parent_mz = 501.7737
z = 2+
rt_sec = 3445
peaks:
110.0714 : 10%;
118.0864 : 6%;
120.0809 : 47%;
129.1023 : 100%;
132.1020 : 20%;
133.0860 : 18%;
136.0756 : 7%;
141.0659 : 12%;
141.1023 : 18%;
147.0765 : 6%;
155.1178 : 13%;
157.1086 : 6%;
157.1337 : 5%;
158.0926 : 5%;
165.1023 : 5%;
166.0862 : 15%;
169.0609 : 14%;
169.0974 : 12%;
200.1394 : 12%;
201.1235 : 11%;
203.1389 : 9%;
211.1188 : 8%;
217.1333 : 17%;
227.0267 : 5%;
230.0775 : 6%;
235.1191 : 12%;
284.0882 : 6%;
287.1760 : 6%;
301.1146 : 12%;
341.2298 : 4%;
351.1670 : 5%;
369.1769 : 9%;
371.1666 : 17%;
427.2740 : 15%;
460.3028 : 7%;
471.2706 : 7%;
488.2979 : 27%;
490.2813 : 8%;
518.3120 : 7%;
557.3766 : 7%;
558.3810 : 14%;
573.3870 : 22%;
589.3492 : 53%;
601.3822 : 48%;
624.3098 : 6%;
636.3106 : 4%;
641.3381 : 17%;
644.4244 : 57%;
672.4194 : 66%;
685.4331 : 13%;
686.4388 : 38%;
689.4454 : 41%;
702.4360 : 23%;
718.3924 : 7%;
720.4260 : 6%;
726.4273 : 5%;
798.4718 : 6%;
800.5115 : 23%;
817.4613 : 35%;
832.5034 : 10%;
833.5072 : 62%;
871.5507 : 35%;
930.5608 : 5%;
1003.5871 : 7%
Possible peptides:
- ANDIARLMV - almost certain, 99%
Modifications: none | Formula: C42H75N13O13S | Protein match: EH domain-containing protein 1 (EHD1, Q9H4M9) | Location: 387-395 | Neutral mass: 1001.533 Da | Residues whose order the peaks leave open: A1-N2, L7-M8
Marked peaks: y1 at 118.0864, y4 at 518.3120, y5 at 589.3492, y6 at 702.4360, y7 at 817.4613, b3 at 301.1146, b6 at 641.3381, b2-NH3 at 169.0609, b3-NH3 at 284.0882, b6-NH3 at 624.3098, a2 at 158.0926
Probably mixed in: RAFLLAKAL [z=2] - y1 at 132.1020, y2 at 203.1389, b4 at 488.2979, b5 at 601.3822, b6 at 672.4194, b7 at 800.5115, b8 at 871.5507

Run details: This one is from Homo sapiens. Sample conditions: material: lung tumor tissue; clinical group: non-small cell lung carcinoma; extract: MHC class I immunoprecipitation (W6/32), eluted peptides. The workflow contained no protease digestion step. The instrument was orbitrap.